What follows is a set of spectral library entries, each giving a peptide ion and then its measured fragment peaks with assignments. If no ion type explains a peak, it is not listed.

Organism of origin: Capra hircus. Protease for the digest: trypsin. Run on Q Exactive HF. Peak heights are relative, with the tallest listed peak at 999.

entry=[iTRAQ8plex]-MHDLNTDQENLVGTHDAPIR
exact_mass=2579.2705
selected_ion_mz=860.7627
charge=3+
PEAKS
(101.071, 174) "Q immonium"
(110.071, 506) "H immonium"
(175.119, 349) "y1"
(244.092, 101) "int DQ"
(253.093, 219) "int HD"
(287.158, 103) "b2^2"
(344.671, 705) "b3^2"
(354.139, 73) "int THD"
(354.693, 158) "y6^2"
(368.228, 116) "y3-NH3"
(385.255, 207) "y3"
(401.214, 184) "b4^2"
(408.254, 104) "a1"
(411.162, 119) "int GTHD"
(436.250, 564) "b1"
(439.266, 74) "y4-NH3"
(456.293, 999) "y4"
(458.235, 303) "b5^2"
(499.752, 116) "b6-H2O^2"
(508.763, 94) "b6^2"
(545.317, 79) "a2"
(557.270, 100) "b7-H2O^2"
(557.765, 153) "b7-NH3^2"
(566.272, 488) "b7^2"
(571.320, 219) "y5"
(573.309, 239) "b2"
(621.793, 70) "b8-NH3^2"
(630.299, 185) "b8^2"
(661.346, 111) "y12^2"
(686.315, 75) "b9-NH3^2"
(688.336, 489) "b3"
(694.825, 116) "b9^2"
(708.382, 157) "y6"
(751.849, 80) "b10^2"
(801.420, 194) "b4"
(809.433, 117) "y7"
(866.448, 700) "y8"
(915.461, 177) "b5"
(965.518, 400) "y9"
(1078.600, 106) "y10"
(1131.536, 218) "b7"
(1192.648, 126) "y11"
Assignment confidence: 99%

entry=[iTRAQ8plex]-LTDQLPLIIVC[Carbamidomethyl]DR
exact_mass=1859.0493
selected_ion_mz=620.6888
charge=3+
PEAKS
(101.071, 160) "Q immonium"
(112.087, 44) "R-NH3 immonium"
(133.043, 57) "C(cam) immonium"
(158.093, 62) "y1-NH3"
(175.119, 549) "y1"
(183.149, 688) "int LP-CO"
(199.180, 116) "int LI-CO"
(211.144, 699) "int LP"
(217.082, 118) "y3-NH3^2"
(227.176, 134) "int LI"
(244.093, 81) "int DQ"
(260.107, 52) "int VC[Carbamidomethyl]"
(273.120, 68) "y2-NH3"
(276.065, 85) "int C[Carbamidomethyl]D"
(290.146, 74) "y2"
(324.228, 320) "int LPL"
(345.141, 61) "int TDQ"
(390.298, 77) "a1"
(418.293, 721) "b1"
(433.150, 207) "y3-NH3"
(437.313, 107) "int LPLI"
(450.177, 167) "y3"
(501.330, 123) "b2-H2O"
(519.340, 210) "b2"
(532.220, 66) "y4-NH3"
(549.245, 419) "y4"
(616.354, 63) "b3-H2O"
(634.367, 815) "b3"
(662.329, 666) "y5"
(734.430, 221) "a4"
(744.416, 53) "b4-H2O"
(762.426, 999) "b4"
(775.413, 658) "y6"
(847.515, 96) "a5"
(875.510, 365) "b5"
(888.497, 298) "y7"
(985.550, 808) "y8"
(1085.645, 49) "b7"
Assignment confidence: 99%

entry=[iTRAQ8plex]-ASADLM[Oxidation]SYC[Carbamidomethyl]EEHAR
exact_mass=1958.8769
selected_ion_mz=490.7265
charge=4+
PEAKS
(102.055, 122) "E immonium"
(110.071, 999) "H immonium"
(131.082, 188) "int SA-CO"
(133.043, 118) "C(cam) immonium"
(136.076, 426) "Y immonium"
(159.077, 195) "int SA"
(175.119, 344) "y1"
(246.156, 297) "y2"
(348.252, 93) "a1"
(376.246, 528) "b1"
(383.217, 188) "y3"
(445.268, 222) "b2-H2O"
(463.276, 225) "b2"
(512.259, 143) "y4"
(641.297, 226) "y5"
(649.339, 503) "b4"
(801.336, 539) "y6"
(964.397, 150) "y7"
(1051.443, 164) "y8"
Assignment confidence: 99%